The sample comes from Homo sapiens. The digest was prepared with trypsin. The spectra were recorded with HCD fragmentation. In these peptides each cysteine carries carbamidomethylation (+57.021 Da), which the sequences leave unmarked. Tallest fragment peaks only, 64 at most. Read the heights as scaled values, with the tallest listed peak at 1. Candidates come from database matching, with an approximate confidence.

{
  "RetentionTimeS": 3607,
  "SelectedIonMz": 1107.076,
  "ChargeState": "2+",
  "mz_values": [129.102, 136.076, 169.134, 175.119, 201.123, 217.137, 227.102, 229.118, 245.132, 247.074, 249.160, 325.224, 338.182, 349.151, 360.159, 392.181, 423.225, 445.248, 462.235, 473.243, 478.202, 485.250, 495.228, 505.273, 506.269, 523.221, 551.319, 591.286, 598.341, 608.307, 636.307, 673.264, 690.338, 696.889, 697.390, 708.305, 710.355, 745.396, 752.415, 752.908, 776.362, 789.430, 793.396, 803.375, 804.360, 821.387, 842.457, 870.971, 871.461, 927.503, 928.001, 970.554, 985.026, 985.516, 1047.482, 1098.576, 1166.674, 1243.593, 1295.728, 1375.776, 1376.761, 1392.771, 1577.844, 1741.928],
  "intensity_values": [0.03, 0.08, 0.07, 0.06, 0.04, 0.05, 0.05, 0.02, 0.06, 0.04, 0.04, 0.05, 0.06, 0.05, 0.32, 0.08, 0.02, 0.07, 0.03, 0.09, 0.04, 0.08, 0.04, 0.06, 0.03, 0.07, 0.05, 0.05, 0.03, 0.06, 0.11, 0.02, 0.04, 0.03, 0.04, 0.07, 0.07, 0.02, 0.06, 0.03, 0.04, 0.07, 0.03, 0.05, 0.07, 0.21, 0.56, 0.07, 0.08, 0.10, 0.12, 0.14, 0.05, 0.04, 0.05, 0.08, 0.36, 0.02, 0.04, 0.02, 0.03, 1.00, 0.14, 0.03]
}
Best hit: IMDLYGQPEPVKPFLFYR
ID confidence: near certain
Molecular formula: C107H157N23O26S
Theoretical neutral mass: 2212.1391 Da
Share of listed intensity explained: 83%
Cleavages seen: 14 of 17
Protein match: Interleukin-36 gamma (IL36G, Q9NZH8)
Species: Homo sapiens
Observed mass: 2212.137 Da
Order taken from the database: I1-M2, G6-Q7, P10-V11
Fragment matches:
- 175.119: y1
- 338.182: y2
- 485.250: y3
- 598.341: y4
- 745.396: y5
- 842.457: y6
- 970.554: y7
- 1166.674: y9
- 1295.728: y10
- 1392.771: y11
- 696.889: y11^2
- 1577.844: y13
- 789.430: y13^2
- 870.971: y14^2
- 927.503: y15^2
- 985.026: y16^2
- 245.132: b2
- 360.159: b3
- 473.243: b4
- 636.307: b5
- 821.387: b7
- 1047.482: b9
- 1243.593: b11
- 803.375: b7-H2O
- 804.360: b7-NH3
- 217.137: a2
- 445.248: a4
- 793.396: a7
- 1098.576: precursor-NH3^2
- 201.123: int(DL-CO)
- 227.102: int(PE)
- 229.118: int(DL)
- 247.074: int(MD)
- 325.224: int(PVK)
- 349.151: int(YGQ)
- 392.181: int(DLY)
- 423.225: int(PEPV)
- 462.235: int(LYGQ)
- 523.221: int(MDLY)
- 551.319: int(PEPVK)
- 136.076: immonium Y
- 697.390: y11^2 13C
- 928.001: y15^2 13C